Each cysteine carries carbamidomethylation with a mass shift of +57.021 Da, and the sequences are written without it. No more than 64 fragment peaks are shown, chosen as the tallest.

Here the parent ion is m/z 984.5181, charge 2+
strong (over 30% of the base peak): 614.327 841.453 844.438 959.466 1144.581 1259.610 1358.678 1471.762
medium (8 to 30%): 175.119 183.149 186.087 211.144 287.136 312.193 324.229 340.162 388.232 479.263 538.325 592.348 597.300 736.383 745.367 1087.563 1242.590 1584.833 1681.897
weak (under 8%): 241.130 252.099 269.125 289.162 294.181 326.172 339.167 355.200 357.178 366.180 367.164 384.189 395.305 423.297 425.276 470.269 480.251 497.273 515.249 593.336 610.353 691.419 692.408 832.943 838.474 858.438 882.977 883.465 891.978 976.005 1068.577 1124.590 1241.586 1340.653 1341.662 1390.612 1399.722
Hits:
- ANTPILVDGKDVMPEVNR (0.99)
Modified residues: none | Matched intensity: 91% | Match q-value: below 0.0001 | Protein match: Glucose-6-phosphate isomerase (GPI, A0A6J2F081) | Residues: 107-124 | Protein's organism: Zalophus californianus | Observed mass: 1967.022 Da | Residues the ladder does not order: A1-N2, P14-E15
Explained peaks: y1 175.119; int(PI-CO) 183.149; b2 186.087; int(PI) 211.144; b3-H2O 269.125; b3 287.136; y2 289.162; int(TPI-H2O) 294.181; int(TPI) 312.193; int(PIL) 324.229; int(PEV) 326.172; b4-H2O 366.180; b4-NH3 367.164; b4 384.189; y3 388.232; int(PILV) 423.297; int(TPIL) 425.276; b5-H2O 479.263; b5-NH3 480.251; b5 497.273; int(PILVD) 538.325; b6-H2O 592.348; b6-NH3 593.336; y5-NH3 597.300; b6 610.353; y5 614.327; b7-H2O 691.419; y13²⁺ 736.383; y6 745.367; y15-NH3²⁺ 832.943; y15²⁺ 841.453; y7 844.438; y16-H2O²⁺ 882.977; y16-NH3²⁺ 883.465; y16²⁺ 891.978; y8 959.466; prec-NH3²⁺ 976.005; y9 1087.563; b11 1124.590; y10 1144.581; y11-NH3 1242.590; y11 1259.610; y12-NH3 1341.662; y12 1358.678; y13 1471.762; y14 1584.833; y15 1681.897

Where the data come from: The sample analysed here came from Zalophus californianus. Recorded for this sample: material: cerebrospinal fluid; setting: stranded animals in rehabilitation, collected post-mortem. Proteins were cut into peptides with trypsin. Note that the instrument was Orbitrap Fusion Lumos.